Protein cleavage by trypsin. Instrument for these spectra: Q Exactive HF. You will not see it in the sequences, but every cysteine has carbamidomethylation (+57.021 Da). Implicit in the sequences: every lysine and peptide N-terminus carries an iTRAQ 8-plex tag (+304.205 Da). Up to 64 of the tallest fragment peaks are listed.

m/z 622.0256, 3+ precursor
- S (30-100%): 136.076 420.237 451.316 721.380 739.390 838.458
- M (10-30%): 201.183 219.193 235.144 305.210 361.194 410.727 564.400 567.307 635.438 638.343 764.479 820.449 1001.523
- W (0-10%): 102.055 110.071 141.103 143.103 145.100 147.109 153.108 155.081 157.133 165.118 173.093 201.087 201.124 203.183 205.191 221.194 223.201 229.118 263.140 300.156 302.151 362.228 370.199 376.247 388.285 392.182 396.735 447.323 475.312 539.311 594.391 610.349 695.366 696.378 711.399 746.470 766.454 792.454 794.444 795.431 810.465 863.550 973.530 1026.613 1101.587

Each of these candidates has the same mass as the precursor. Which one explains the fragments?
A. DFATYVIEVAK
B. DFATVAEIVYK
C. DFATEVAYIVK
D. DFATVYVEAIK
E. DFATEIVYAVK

Candidate D, DFATVYVEAIK. Matching the b and y ions to the spectrum gives 7 for A, 7 for B, 5 for C, 12 for D and 5 for E.

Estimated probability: 99%
Matched peaks:
* 102.055 = imm(E)
* 136.076 = imm(Y)
* 155.081 = int. AT-H2O
* 173.093 = int. AT
* 201.087 = int. EA
* 201.124 = int. TV
* 229.118 = int. VE
* 235.144 = int. VY-CO
* 263.140 = int. VY
* 300.156 = int. VEA
* 305.210 = whole tag
* 392.182 = int. YVE
* 420.237 = b1+
* 451.316 = y1+
* 539.311 = a2+
* 564.400 = y2+
* 567.307 = b2+
* 610.349 = a3+
* 635.438 = y3+
* 638.343 = b3+
* 711.399 = a4+
* 721.380 = b4-H2O+
* 739.390 = b4+
* 746.470 = y4-H2O+
* 764.479 = y4+
* 810.465 = a5+
* 820.449 = b5-H2O+
* 838.458 = b5+
* 863.550 = y5+
* 973.530 = a6+
* 1001.523 = b6+
* 1026.613 = y6+